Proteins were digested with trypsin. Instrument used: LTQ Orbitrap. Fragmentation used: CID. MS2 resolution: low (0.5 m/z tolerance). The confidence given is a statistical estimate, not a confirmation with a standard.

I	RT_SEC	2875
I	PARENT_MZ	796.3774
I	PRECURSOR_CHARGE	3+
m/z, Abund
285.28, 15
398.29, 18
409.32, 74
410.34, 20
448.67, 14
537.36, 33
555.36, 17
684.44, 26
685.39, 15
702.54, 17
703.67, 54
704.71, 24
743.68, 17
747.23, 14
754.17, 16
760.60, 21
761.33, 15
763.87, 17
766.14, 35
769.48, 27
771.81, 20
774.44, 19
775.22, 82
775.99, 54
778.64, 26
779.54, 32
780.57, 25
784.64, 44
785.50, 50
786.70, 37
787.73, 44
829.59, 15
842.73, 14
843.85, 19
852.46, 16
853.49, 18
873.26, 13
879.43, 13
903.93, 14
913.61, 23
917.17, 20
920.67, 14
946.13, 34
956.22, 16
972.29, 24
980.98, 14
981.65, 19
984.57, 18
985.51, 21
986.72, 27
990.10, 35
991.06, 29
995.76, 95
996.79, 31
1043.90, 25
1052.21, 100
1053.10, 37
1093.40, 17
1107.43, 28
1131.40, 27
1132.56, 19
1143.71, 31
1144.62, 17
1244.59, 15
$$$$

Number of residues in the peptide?
Residues: 19.

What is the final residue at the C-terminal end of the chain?
Arginine (R)

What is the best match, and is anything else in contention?
* M(ox)HIVEQTEFIDDQTFQPHR | high, 99%

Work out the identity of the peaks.
285.28 b_2, 398.29 b_3, 409.32 y_3, 410.34 y_3 isotope, 537.36 y_4, 684.44 y_5, 685.39 y_5 isotope, 702.54 y_11++, 785.50 y_6, 852.46 b_14++, 913.61 y_7, 917.17 b_15-H2O++, 946.13 y_15++, 980.98 b_16-H2O++, 984.57 b_8, 986.72 y_16-H2O++, 990.10 b_16++, 995.76 y_16++, 1052.21 y_17++, 1143.71 y_9, 1144.62 y_9 isotope, 1244.59 b_10

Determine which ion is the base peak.
m/z 1052.21, ion y_17++, the last 17 residues (IVEQTEFIDDQTFQPHR), charge 2+.

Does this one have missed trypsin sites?
No missed sites.

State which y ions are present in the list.
y3, y4, y5, y6, y7, y9, y11, y15, y16 and y17.